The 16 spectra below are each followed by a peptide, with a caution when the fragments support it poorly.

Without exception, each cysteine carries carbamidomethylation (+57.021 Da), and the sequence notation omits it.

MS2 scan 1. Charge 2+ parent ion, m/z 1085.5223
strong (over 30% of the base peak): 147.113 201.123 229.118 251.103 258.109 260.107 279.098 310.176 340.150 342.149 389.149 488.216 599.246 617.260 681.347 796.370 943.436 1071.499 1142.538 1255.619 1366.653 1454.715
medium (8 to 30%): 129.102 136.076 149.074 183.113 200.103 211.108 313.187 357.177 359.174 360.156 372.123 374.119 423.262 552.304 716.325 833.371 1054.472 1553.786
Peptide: EVMQEVAQLAQFDEELYK
Confidence: confident, 99%
Chemical formula: C96H148N22O33S; Order taken from the database: E1-V2, A7-Q8
Labelled peaks:
mz,ion
260.107,MQ internal
1142.538,y9
389.149,MQE internal
229.118,b2
258.109,QE internal
1454.715,y12
201.123,a2
1255.619,y10
943.436,y7
599.246,b5-H2O
310.176,y2
617.260,b5
488.216,b4
342.149,b3-H2O
796.370,y6
1366.653,y11-NH3
147.113,y1
681.347,y5
1071.499,y8
357.177,QEV internal
200.103,AQ internal
552.304,y4
423.262,y3
129.102,y1-H2O
359.174,VMQ internal
1054.472,y8-NH3
1553.786,y13
136.076,Imm-Y
313.187,AQL internal
374.119,DEE internal
211.108,b2-H2O
360.156,b3
716.325,b6

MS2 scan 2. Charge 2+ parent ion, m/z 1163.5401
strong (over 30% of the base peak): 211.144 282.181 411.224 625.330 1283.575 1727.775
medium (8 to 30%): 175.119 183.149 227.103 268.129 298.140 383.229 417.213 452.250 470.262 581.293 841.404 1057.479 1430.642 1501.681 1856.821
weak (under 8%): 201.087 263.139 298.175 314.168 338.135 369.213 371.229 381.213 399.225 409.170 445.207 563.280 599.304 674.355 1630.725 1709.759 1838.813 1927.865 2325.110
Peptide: TSPLAEPEAFPESETDYSSIR
Confidence: confident, 99%
Chemical formula: C101H152N24O39; Order taken from the database: T1-L4, P11-E12, S13-E14, T15-D16, Y17-I20
Labelled peaks:
mz,ion
1727.775,y15
1283.575,y11
411.224,PLAE internal
282.181,PLA internal
625.330,y5
211.144,PL internal
183.149,PL-CO internal
1430.642,y12
298.140,AEP internal
1501.681,y13
268.129,b3-H2O
1057.479,y9
227.103,EP internal
452.250,b5-H2O
581.293,b6-H2O
1856.821,y16
841.404,y7
175.119,y1
470.262,b5
599.304,b6
445.207,PEAF internal
201.087,AE internal
1709.759,y15-H2O
298.175,SPL internal
338.135,YSS internal
399.225,b4
1927.865,y17
369.213,SPLA internal
371.229,a4
1630.725,y14
1838.813,y16-H2O
381.213,b4-H2O
314.168,LAE internal

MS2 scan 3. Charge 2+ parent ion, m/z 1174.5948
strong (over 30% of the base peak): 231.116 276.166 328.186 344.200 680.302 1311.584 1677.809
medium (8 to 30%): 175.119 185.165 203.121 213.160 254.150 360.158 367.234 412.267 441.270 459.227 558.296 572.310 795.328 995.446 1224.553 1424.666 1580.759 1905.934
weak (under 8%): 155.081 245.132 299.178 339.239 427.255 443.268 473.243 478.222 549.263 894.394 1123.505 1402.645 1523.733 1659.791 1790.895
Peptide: MVLVDLPGVISTQTVDMASDTR
Confidence: confident, 99%
Chemical formula: C99H170N26O35S2; Order taken from the database: M1-V2, S19-D20
Labelled peaks:
mz,ion
1677.809,y16
276.166,y2
231.116,b2
344.200,b3
328.186,LVD internal
680.302,y6
1311.584,y12
1424.666,y13
203.121,a2
558.296,b5
254.150,PGV internal
213.160,VL internal
795.328,y7
175.119,y1
1224.553,y11
1580.759,y15
995.446,y9
441.270,LVDL internal
185.165,VL-CO internal
1905.934,y18
367.234,LPGV internal
155.081,PG internal
1659.791,y16-H2O
427.255,VLVD internal
1123.505,y10
1790.895,y17
549.263,y5
443.268,b4
894.394,y8
478.222,y4
1523.733,y14

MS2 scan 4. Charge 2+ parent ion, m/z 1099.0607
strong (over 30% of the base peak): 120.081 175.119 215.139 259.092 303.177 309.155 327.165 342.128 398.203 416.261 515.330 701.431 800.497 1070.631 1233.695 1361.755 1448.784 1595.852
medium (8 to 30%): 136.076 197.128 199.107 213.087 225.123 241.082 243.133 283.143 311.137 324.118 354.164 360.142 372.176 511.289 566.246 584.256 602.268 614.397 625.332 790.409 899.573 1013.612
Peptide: EIEETFSQYGNVVSVVIQR
Confidence: confident, 99%
Chemical formula: C97H153N25O33; Order taken from the database: E1-I2, E4-T5
Labelled peaks:
mz,ion
1070.631,y10
1233.695,y11
1448.784,y13
701.431,y6
515.330,y4
175.119,y1
416.261,y3
800.497,y7
1595.852,y14
342.128,EET-H2O internal
259.092,EE internal
215.139,a2
120.081,Imm-F
303.177,y2
1361.755,y12
354.164,b3-H2O
243.133,b2
360.142,EET internal
584.256,b5-H2O
225.123,b2-H2O
372.176,b3
241.082,EE-H2O internal
899.573,y8
136.076,Imm-Y
614.397,y5
602.268,b5
1013.612,y9

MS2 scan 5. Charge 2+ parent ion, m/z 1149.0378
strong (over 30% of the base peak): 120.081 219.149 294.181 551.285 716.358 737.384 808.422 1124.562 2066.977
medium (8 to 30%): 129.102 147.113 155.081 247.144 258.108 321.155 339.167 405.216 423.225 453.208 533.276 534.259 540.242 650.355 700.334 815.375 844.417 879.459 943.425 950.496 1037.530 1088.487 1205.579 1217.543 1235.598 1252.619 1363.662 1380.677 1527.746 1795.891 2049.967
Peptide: [Acetyl]-TSPGPSNSFQQSSAAASVQEFK
Confidence: confident, 99%
Chemical formula: C98H149N27O37; Protein match: Transcription initiation factor IIF subunit alpha (LOC118262625, A0A9R0EXZ0); Position in protein: 2-23; Order taken from the database: T1-S2, P3-S8
Labelled peaks:
mz,ion
120.081,Imm-F
2066.977,y20
737.384,y6
294.181,y2
1124.562,y11
808.422,y7
551.285,y4
879.459,y8
534.259,y4-NH3
405.216,y3-H2O
1037.530,y10
650.355,y5
129.102,y1-H2O
147.113,y1
540.242,PGPSNS internal
453.208,PGPSN internal
258.108,QE internal
423.225,y3
1252.619,y12
1235.598,y12-NH3
533.276,y4-H2O
1363.662,y13-NH3
2049.967,y20-NH3
1527.746,y14
950.496,y9
155.081,PG internal
339.167,SPGP internal
1380.677,y13

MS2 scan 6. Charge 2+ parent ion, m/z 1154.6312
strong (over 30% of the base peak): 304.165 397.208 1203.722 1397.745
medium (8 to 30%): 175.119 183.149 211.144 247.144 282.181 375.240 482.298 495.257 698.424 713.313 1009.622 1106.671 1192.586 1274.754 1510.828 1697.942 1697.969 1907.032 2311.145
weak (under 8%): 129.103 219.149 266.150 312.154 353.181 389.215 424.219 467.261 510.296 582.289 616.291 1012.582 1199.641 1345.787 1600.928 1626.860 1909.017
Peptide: VFGVPLADLPTGESNIPIVVDR
Confidence: fairly confident, 90%
Chemical formula: C105H170N26O32; Protein match: Unconventional myosin-IXa isoform X1 (LOC118274396, A0A9R0DC63); Position in protein: 1734-1755; Order taken from the database: V1-F2, V4-E13, S14-I16, P17-V19, V20-D21
Labelled peaks:
mz,ion
304.165,b3
698.424,y6
175.119,y1
247.144,b2
219.149,a2
1012.582,y9
389.215,y3

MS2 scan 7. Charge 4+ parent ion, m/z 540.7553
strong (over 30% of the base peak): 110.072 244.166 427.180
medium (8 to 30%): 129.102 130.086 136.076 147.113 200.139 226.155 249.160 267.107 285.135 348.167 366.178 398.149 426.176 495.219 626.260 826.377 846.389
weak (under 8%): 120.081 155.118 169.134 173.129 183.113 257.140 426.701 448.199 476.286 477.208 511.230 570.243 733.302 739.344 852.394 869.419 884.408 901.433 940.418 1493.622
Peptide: IYFHGNNMNSLMEHIDPK
Confidence: tentative, 60%
Close rivals: other [tentative, 40%]
Labelled peaks:
mz,ion
244.166,y2
110.072,Imm-H
136.076,Imm-Y
129.102,y1-H2O
147.113,y1
366.178,HID internal
226.155,y2-H2O
249.160,a2
846.389,b7
285.135,FH internal
130.086,y1-NH3
495.219,EHID internal
267.107,EH internal
398.149,MEH internal
426.701,y7-NH3 2+
120.081,Imm-F
448.199,YFH internal
852.394,y7-NH3
869.419,y7
511.230,LMEH internal
257.140,FH-CO internal

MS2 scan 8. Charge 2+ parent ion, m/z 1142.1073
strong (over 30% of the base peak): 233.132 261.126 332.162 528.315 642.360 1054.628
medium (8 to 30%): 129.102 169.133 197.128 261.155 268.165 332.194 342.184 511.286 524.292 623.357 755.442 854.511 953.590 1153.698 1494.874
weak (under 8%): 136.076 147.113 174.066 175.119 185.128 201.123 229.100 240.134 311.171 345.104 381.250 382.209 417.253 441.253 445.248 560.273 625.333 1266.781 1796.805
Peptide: M[Oxidation]IAIDDNPMLVTVVLNPVANK
Confidence: confident, 99%
Chemical formula: C100H171N25O31S2; Protein match: Acylglycerol kinase, mitochondrial (LOC118265608, A0A2H1V0S5); Position in protein: 58-78; Order taken from the database: M1-I2, D6-N7, P8-M9, T12-V13, P17-V18
Labelled peaks:
mz,ion
332.162,b3
528.315,y5
261.126,b2
233.132,a2
1054.628,y10
642.360,y6
1494.874,y14
854.511,y8
268.165,b3-CH4SO
1153.698,y11
755.442,y7
261.155,y2
197.128,b2-CH4SO
332.194,y3
129.102,y1-H2O
342.184,PML internal
511.286,y5-NH3
1266.781,y12
441.253,PMLV internal
445.248,b4
147.113,y1
311.171,NPV internal
382.209,NPVA internal
417.253,a4
560.273,b5
229.100,PM internal
185.128,IA internal
625.333,y6-NH3
381.250,b4-CH4SO
345.104,DDN internal
201.123,VT internal

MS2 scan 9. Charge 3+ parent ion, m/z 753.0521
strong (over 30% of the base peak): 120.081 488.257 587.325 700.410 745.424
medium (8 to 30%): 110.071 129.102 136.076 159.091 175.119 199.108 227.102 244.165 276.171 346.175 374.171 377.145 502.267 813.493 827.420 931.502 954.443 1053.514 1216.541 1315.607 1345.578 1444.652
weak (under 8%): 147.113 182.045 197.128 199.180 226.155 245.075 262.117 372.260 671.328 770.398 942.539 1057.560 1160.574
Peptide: VPFFHAAGPEFDEILVGQGAR
Confidence: confident, 99%
Chemical formula: C105H153N27O29; Order taken from the database: V1-P2, F3-A7, P9-E10, G17-A20
Labelled peaks:
mz,ion
120.081,Imm-F
488.257,y5
587.325,y6
700.410,y7
1315.607,b12
1444.652,b13
374.171,PEF internal
175.119,y1
227.102,PE internal
1053.514,b10
813.493,y8
199.108,PE-CO internal
827.420,b8
110.071,Imm-H
671.328,PFFHAA internal
770.398,b7
245.075,DE internal
942.539,y9
197.128,b2
1057.560,y10

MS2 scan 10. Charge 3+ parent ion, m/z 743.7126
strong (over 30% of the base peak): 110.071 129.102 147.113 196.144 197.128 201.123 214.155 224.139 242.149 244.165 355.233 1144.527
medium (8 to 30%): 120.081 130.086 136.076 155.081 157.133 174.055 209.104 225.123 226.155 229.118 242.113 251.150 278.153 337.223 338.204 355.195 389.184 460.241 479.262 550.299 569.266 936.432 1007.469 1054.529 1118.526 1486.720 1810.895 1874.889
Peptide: QLLPGSSLESVHFNM[Oxidation]ISEPK
Confidence: fairly confident, 90%
Chemical formula: C98H157N25O32S; Protein match: Isoleucine--tRNA ligase, cytoplasmic (LOC118274277, A0A2H1W1Y2); Position in protein: 785-804; Order taken from the database: Q1-L2, P4-V11, H12-I16, S17-E18
Labelled peaks:
mz,ion
110.071,Imm-H
244.165,y2
214.155,a2
242.149,b2
129.102,y1-H2O
224.139,b2-H2O
147.113,y1
355.233,b3
201.123,SL internal
1810.895,y17-CH4SO
1874.889,y17
130.086,y1-NH3
226.155,y2-H2O
1054.529,y9-CH4SO
337.223,b3-H2O
338.204,b3-NH3
1118.526,y9
155.081,PG internal
225.123,b2-NH3
242.113,PGS internal
355.195,y3-H2O
120.081,Imm-F
460.241,y4

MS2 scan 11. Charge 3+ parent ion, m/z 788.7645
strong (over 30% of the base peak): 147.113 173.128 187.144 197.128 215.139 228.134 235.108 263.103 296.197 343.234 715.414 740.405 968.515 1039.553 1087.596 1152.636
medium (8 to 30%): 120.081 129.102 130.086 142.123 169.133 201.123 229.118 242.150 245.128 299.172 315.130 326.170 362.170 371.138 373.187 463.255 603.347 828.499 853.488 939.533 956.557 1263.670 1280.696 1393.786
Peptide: LTVENAIETLQLADLHSANALK
Confidence: fairly confident, 90%
Chemical formula: C103H174N28O35; Order taken from the database: L1-T2, V3-T9, S17-L21
Labelled peaks:
mz,ion
197.128,b2-H2O
215.139,b2
1039.553,y10
187.144,a2
1152.636,y11
147.113,y1
296.197,b3-H2O
968.515,y9
740.405,y7
603.347,y6
853.488,y8
1393.786,y13
1280.696,y12
315.130,ENA internal
1263.670,y12-NH3
129.102,y1-H2O
130.086,y1-NH3
299.172,NAI internal

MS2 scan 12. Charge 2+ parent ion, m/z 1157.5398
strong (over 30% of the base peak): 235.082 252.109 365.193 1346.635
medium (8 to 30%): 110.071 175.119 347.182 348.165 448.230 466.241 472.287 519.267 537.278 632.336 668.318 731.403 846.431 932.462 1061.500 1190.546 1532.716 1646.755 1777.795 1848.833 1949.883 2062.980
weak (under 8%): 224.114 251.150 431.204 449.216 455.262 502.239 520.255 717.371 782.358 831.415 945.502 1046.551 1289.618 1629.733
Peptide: NHLTAMNWGVEETNGGMPLSR
Confidence: confident, 99%
Chemical formula: C97H152N30O32S2; Order taken from the database: N1-H2, G15-M17, P18-S20
Labelled peaks:
mz,ion
252.109,b2
365.193,b3
235.082,b2-NH3
1346.635,y13
1646.755,y15
1949.883,y18
472.287,y4
1777.795,y16
1532.716,y14
1848.833,y17
1190.546,y11
519.267,b5-H2O
175.119,y1
110.071,Imm-H
466.241,b4
932.462,y9
1061.500,y10
537.278,b5
2062.980,y19
347.182,b3-H2O
668.318,b6
348.165,b3-NH3
448.230,b4-H2O
1289.618,y12
782.358,b7
449.216,b4-NH3
717.371,y7
520.255,b5-NH3
455.262,y4-NH3
831.415,y8
224.114,a2
1629.733,y15-NH3
251.150,HL internal

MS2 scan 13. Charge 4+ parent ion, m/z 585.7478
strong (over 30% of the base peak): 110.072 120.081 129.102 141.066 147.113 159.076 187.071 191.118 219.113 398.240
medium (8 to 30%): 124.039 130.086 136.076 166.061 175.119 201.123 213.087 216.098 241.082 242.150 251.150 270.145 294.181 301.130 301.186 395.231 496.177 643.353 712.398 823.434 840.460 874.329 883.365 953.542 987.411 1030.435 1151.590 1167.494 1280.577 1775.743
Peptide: GESQYHENDIHFDEDETFK
Confidence: confident, 99%
Chemical formula: C101H138N26O39; Protein match: General transcription factor 3C polypeptide 3 (LOC126911457, A0A9R0DWQ4); Position in protein: 509-527; Order taken from the database: G1-E2, S3-Y5, H6-D9, D13-E16
Labelled peaks:
mz,ion
110.072,Imm-H
120.081,Imm-F
159.076,a2
147.113,y1
187.071,b2
129.102,y1-H2O
216.098,SQ internal
1030.435,y8
1167.494,y9
130.086,y1-NH3
294.181,y2
883.365,y7
136.076,Imm-Y
301.130,YH internal
251.150,IH internal
496.177,HEND internal
1775.743,y14
395.231,y3
1280.577,y10

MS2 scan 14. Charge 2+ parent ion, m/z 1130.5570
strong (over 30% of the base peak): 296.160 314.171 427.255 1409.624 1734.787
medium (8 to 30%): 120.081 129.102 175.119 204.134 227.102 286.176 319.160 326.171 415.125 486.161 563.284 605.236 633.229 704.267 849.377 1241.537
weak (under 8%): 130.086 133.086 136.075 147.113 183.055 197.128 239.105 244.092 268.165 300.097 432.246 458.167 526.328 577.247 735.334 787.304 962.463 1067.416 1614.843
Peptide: [Acetyl]-ASILVPEVPAPGFSFENCQR
Confidence: fairly confident, 90%
Chemical formula: C101H154N26O31S; Protein match: Proteasome subunit beta (LOC118273178, A0A2H1WXA3); Position in protein: 2-21; Order taken from the database: A1-I3, P6-V8, P9-A10, P11-E16, N17-Q19
Labelled peaks:
mz,ion
314.171,b3
427.255,b4
1734.787,y15
1409.624,y12
296.160,b3-H2O
1241.537,y10
120.081,Imm-F
227.102,PE internal
286.176,a3
326.171,VPE internal
175.119,y1
268.165,VPA internal
577.247,y4
244.092,EN internal
526.328,b5
197.128,VP internal

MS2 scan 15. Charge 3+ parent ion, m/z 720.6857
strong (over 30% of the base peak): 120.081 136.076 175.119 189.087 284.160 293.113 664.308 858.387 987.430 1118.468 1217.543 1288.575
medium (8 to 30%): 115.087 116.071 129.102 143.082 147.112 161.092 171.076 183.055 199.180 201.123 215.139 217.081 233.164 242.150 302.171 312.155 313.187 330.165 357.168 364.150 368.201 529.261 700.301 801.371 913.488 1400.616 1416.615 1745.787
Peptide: STIISEIQAVMEGHGMSVDR
Confidence: confident, 99%
Chemical formula: C89H150N26O32S2; Order taken from the database: S1-T2, S5-Q8, G15-D19
Labelled peaks:
mz,ion
1118.468,y10
284.160,b3-H2O
1288.575,y12
175.119,y1
1217.543,y11
858.387,y8
987.430,y9
664.308,y6
189.087,b2
217.081,SE internal
330.165,ISE internal
302.171,b3
171.076,b2-H2O
242.150,IQ internal
312.155,ISE-H2O internal
215.139,TI internal
161.092,a2
201.123,IS internal
801.371,y7
700.301,y13-NH3 2+
1745.787,y16
313.187,IQA internal

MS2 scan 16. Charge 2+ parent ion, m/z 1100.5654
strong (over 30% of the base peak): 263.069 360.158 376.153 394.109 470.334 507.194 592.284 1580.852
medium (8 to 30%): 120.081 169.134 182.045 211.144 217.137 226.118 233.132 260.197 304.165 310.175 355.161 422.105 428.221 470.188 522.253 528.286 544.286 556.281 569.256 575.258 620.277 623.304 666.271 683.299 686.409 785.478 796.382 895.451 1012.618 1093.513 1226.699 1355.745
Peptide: LMDM[Oxidation]IPQEDVNIVSEPLIK
Confidence: tentative, 55%
Close rivals: LM[Oxidation]DMIPQEDVNIVSEPLIK [tentative, 40%]
Too few site-determining ions to place the modification firmly.
Labelled peaks, assuming the first:
mz,ion
1580.852,y14
507.194,b4
263.069,DM[Oxidation] internal
360.158,b3
470.334,y4
394.109,MDM[Oxidation] internal
592.284,a5
376.153,DM[Oxidation]I internal
686.409,y6
470.188,PQED internal
785.478,y7
569.256,PQEDV internal
556.281,b5-CH4SO
683.299,PQEDVN internal
226.118,PQ internal
355.161,PQE internal
211.144,IP internal
217.137,a2
260.197,y2
1226.699,y11
1355.745,y12
620.277,b5

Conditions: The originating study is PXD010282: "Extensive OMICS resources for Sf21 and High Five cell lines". Organisms in this study: Spodoptera frugiperda and Trichoplusia ni. Enzymatic digestion was performed using trypsin. Multiply charged fragments may be listed at their singly charged m/z, since the data were charge-deconvoluted.